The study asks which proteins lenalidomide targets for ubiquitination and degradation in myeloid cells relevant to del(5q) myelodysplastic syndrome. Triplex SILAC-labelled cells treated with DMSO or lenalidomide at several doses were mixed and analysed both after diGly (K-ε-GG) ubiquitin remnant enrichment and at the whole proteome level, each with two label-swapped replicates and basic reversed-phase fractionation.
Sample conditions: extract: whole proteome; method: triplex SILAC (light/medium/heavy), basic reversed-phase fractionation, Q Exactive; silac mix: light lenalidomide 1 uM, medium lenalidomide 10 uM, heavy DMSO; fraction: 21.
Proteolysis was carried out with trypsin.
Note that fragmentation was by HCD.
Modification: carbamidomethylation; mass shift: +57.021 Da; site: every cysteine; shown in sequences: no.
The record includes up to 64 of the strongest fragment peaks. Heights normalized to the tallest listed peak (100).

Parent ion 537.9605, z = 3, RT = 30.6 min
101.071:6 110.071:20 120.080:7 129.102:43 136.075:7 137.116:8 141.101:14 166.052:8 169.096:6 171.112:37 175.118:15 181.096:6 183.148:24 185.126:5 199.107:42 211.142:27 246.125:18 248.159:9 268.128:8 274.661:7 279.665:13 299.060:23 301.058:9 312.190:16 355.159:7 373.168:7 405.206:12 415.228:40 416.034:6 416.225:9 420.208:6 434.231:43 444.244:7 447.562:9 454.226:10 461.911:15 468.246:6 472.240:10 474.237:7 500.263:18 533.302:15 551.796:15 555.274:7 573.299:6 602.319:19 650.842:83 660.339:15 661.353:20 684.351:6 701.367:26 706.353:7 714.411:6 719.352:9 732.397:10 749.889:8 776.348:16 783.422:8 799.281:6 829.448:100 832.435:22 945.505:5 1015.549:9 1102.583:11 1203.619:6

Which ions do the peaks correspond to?
101.071 (imm Q), 141.101 (int. PA-28), 169.096 (int. PA), 171.112 (int. PT-28), 175.118 (y1), 181.096 (int. PT-18), 183.148 (a2), 199.107 (int. PT), 211.142 (b2), 312.190 (b3), 373.168 (int. PTSS), 405.206 (y3), 415.228 (y7^2+), 434.231 (y12^3+), 472.240 (int. PTSSV), 500.263 (y14^3+), 533.302 (y4), 551.796 (y10^2+), 602.319 (y11^2+), 650.842 (y12^2+), 661.353 (y5), 684.351 (b7), 701.367 (y13^2+), 732.397 (y6), 749.889 (y14^2+), 783.422 (b8), 829.448 (y7), 1015.549 (y9), 1102.583 (y10), 1203.619 (y11)

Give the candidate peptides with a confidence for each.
{"LPTPTSSVPAQKTER": 0.99}